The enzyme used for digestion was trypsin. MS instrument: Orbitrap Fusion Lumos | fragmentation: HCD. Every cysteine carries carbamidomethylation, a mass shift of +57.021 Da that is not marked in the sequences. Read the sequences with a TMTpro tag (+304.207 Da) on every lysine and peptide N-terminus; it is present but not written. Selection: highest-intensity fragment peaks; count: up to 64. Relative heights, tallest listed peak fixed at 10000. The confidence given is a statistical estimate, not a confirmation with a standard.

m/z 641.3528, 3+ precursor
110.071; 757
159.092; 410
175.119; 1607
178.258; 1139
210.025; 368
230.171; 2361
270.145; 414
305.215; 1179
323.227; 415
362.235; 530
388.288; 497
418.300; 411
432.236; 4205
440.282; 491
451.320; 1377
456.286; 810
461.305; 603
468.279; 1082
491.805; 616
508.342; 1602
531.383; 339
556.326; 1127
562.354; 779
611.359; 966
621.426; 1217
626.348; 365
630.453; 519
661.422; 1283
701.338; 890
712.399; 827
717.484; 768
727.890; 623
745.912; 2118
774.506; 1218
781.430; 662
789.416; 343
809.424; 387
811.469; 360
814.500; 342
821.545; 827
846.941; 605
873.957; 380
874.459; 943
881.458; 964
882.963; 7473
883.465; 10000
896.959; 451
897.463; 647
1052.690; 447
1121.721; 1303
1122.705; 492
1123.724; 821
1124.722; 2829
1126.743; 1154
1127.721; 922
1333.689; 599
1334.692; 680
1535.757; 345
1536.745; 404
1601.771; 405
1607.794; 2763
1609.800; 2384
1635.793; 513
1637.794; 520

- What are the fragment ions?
  175.119: y1
432.236: y3
701.338: y6
727.890: y10(2+)
468.279: b1
626.348: b3
789.416: b4
611.359: b5(2+)
745.912: b8(2+)
781.430: b9(2+)
440.282: a1
159.092: immonium W
305.215: cleaved tag

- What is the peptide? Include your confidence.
  YTGYKGPDAWR
How sure: 99%
Lower-ranked matches: none found

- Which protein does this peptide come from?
  ERO1-like protein alpha (Ero1a, Q8R180), residues 187 to 197.

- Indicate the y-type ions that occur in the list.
  y1, y3, y6 and y10.

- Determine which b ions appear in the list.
  b1, b3, b4, b5, b8 and b9.